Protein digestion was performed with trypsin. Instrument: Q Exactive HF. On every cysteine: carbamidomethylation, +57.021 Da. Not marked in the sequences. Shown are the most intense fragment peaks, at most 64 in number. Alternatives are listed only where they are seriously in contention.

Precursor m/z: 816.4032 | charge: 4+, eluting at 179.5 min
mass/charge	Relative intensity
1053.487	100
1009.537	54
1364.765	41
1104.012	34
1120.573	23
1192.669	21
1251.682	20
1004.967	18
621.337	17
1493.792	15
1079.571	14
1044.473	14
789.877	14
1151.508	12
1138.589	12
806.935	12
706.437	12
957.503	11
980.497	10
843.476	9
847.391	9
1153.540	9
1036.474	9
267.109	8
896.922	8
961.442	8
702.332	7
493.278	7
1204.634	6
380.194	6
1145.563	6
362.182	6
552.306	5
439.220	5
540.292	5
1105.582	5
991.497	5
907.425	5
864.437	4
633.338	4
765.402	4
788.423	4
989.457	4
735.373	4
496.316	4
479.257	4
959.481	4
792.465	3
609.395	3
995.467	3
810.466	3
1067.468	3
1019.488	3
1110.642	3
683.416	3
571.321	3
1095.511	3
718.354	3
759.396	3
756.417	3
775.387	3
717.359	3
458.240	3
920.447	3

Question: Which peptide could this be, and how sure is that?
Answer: SPVVLLSNM(ox)VTPSEVDGELKDEVREECSK
Estimated probability: 0.99

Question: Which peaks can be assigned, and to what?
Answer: 1053.487 y18^2+, 1104.012 y19^2+, 1004.967 y17^2+, 1044.473 y18-18^2+, 789.877 y13^2+, 1151.508 y9, 957.503 b9, 847.391 y14^2+, 1153.540 y20^2+, 1036.474 y8, 896.922 y15^2+, 961.442 y16^2+, 907.425 y7, 496.316 b5, 792.465 b8-18, 609.395 b6, 810.466 b8, 1095.511 y19-17^2+
Likely co-fragmented peptide: HELLQPFNVLYEK, charge 2, m/z 815.44; its peaks: 267.109 b2, 380.194 b3, 439.220 y3, 493.278 b4, 552.306 y4, 621.337 b5, 1009.537 y8